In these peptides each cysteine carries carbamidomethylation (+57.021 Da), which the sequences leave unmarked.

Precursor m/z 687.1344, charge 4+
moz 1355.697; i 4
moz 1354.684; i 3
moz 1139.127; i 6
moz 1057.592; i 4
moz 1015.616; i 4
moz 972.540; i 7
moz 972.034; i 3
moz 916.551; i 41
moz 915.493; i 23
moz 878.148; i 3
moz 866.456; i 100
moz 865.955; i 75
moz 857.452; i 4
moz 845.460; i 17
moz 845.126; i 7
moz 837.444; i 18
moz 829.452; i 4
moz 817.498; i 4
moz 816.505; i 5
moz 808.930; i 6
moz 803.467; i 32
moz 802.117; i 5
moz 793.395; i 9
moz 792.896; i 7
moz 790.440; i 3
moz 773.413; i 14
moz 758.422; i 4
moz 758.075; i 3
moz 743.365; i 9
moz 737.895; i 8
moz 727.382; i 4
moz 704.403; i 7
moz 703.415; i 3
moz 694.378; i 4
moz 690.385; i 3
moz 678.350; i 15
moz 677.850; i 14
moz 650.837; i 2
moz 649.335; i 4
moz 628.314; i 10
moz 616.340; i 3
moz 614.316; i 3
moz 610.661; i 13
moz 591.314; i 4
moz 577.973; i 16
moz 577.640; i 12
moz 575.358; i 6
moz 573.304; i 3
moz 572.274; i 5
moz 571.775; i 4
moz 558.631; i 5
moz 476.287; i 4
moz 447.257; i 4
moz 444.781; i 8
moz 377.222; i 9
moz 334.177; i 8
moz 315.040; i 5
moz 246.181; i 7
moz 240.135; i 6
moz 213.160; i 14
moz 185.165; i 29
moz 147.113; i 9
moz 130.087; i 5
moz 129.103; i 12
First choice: LVEKYGLLVGGAASHRYDLGGLVMVK, probability 99%
Mods: none | Monoisotopic mass: 2744.5047 Da | Explained intensity: 76% | Backbone bonds with an ion: 18 of 25 | Species: Homo sapiens | Measured neutral mass: 2744.508 Da | Residues the ladder does not order: K4-G6, H15-D18, G20-L22
Ions assigned: 147.113 = y1, 246.181 = y2, 377.222 = y3, 476.287 = y4, 703.415 = y7, 816.505 = y8, 694.378 = y12^2+, 737.895 = y13^2+, 773.413 = y14^2+, 808.930 = y15^2+, 837.444 = y16^2+, 558.631 = y16^3+, 865.955 = y17^2+, 577.640 = y17^3+, 915.493 = y18^2+, 610.661 = y18^3+, 972.034 = y19^2+, 802.117 = y23^3+, 845.126 = y24^3+, 878.148 = y25^3+, 213.160 = b2, 690.385 = b6, 803.467 = b7, 916.551 = b8, 1015.616 = b9, 790.440 = b23^3+, 129.103 = y1-H2O, 130.087 = y1-NH3, 857.452 = y17-NH3^2+, 616.340 = b5-NH3, 185.165 = a2, 334.177 = internal-YGL, 577.973 = y17^3+ isotope, 845.460 = y24^3+ isotope, 866.456 = y17^2+ isotope, 972.540 = y19^2+ isotope

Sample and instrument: Sample organism: Homo sapiens. The digesting enzyme was trypsin. The fragmentation method was HCD.